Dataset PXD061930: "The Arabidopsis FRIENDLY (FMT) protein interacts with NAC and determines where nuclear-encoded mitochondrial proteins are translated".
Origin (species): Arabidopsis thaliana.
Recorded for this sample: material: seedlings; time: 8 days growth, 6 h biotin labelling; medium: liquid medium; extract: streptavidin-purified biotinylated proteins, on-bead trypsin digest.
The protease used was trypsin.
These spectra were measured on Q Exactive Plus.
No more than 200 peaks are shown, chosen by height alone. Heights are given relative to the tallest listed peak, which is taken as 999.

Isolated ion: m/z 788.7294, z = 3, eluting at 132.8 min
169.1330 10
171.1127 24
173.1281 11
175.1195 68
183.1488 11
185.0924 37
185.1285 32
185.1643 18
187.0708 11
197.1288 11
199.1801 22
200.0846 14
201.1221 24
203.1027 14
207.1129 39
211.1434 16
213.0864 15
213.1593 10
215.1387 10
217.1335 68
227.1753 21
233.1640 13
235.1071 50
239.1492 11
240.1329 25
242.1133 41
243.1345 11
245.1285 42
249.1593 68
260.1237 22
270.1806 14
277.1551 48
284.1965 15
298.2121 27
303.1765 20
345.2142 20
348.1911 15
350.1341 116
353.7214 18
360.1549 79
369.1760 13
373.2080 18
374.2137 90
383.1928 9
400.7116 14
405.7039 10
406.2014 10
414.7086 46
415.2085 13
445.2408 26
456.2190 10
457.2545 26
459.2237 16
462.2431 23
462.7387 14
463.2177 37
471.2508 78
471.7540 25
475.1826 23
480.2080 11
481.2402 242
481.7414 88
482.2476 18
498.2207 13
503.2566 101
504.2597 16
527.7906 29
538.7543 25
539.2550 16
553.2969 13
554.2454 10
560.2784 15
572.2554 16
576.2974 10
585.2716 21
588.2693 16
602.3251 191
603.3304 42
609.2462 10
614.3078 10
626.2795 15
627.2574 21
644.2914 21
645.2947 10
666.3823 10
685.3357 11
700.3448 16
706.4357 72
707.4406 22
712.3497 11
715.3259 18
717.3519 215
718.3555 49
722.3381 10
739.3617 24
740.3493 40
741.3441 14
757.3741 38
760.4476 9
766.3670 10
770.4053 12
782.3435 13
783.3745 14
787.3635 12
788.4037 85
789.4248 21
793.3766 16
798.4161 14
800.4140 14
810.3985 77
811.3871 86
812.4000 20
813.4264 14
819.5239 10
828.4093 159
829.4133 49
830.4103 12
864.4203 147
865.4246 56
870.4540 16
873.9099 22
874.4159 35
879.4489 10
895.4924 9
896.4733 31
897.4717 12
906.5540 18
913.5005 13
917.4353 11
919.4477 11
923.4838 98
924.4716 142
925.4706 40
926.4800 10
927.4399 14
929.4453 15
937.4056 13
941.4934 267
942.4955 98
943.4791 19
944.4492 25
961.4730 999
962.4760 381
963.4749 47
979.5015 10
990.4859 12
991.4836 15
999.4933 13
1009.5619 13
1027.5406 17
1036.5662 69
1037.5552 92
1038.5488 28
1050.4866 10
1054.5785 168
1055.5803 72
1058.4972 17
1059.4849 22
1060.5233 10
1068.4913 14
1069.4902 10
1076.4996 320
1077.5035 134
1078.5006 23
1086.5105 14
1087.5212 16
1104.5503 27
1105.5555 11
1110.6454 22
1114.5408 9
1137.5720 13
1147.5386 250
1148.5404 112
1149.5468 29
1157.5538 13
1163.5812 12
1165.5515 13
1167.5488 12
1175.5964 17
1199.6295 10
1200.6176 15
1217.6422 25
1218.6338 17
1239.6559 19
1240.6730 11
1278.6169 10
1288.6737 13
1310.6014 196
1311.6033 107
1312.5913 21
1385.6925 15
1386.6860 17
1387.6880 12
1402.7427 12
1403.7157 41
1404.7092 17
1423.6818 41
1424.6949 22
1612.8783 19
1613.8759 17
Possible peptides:
1. QKEEELALLYADPFDVEAQR [99%]
Theoretical neutral mass: 2363.1645 Da | Mass error: +0.8 ppm | Backbone bonds with an ion: 15 of 19 | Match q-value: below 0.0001 | Measured neutral mass: 2363.166 Da | Residues whose order the peaks leave open: Q1-E5
Fragment ions:
175.1195  y1
185.0924  b3-NH3++
185.1285  internal LA
187.0708  internal AD
199.1801  internal LL-CO
207.1129  internal YA-CO
213.0864  internal DP
215.1387  internal EL-CO
217.1335  internal PF-CO
227.1753  internal LL
235.1071  internal YA
239.1492  b2-H2O
240.1329  b2-NH3
243.1345  internal EL
245.1285  internal PF
249.1593  internal LY-CO
277.1551  internal LY
298.2121  internal LAL
303.1765  y2
348.1911  internal LYA
350.1341  internal YAD
360.1549  internal DPF
369.1760  b3-NH3
374.2137  y3
405.7039  b7-H2O++
414.7086  b7++
415.2085  b7++ M+1
459.2237  internal PFDV
462.2431  b8-H2O++
462.7387  b8-NH3++
463.2177  internal LYAD
471.2508  b8++
471.7540  b8++ M+1
475.1826  internal DPFD
481.2402  y8++
481.7414  y8++ M+1
482.2476  y8++ M+2
498.2207  b4-NH3
503.2566  y4
504.2597  y4 M+1
527.7906  b9++
538.7543  y9++
539.2550  y9++ M+1
588.2693  internal PFDVE
602.3251  y5
603.3304  y5 M+1
626.2795  b5-H2O
627.2574  b5-NH3
644.2914  b5
645.2947  b5 M+1
712.3497  y12++
717.3519  y6
718.3555  y6 M+1
739.3617  b6-H2O
740.3493  b6-NH3
757.3741  b6
800.4140  a7
810.3985  b7-H2O
811.3871  b7-NH3
828.4093  b7
829.4133  b7 M+1
830.4103  b7 M+2
864.4203  y7
865.4246  y7 M+1
913.5005  a8
923.4838  b8-H2O
924.4716  b8-NH3
925.4706  b8-NH3 M+1
926.4800  b8-NH3 M+2
941.4934  b8
942.4955  b8 M+1
944.4492  y8-NH3
961.4730  y8
962.4760  y8 M+1
963.4749  y8 M+2
1036.5662  b9-H2O
1037.5552  b9-NH3
1054.5785  b9
1055.5803  b9 M+1
1058.4972  y9-H2O
1076.4996  y9
1077.5035  y9 M+1
1078.5006  y9 M+2
1147.5386  y10
1148.5404  y10 M+1
1149.5468  y10 M+2
1199.6295  b10-H2O
1200.6176  b10-NH3
1217.6422  b10
1288.6737  b11
1310.6014  y11
1311.6033  y11 M+1
1385.6925  b12-H2O
1386.6860  b12-NH3
1387.6880  b12-NH3 M+1
1403.7157  b12
1404.7092  b12 M+1
1423.6818  y12
1424.6949  y12 M+1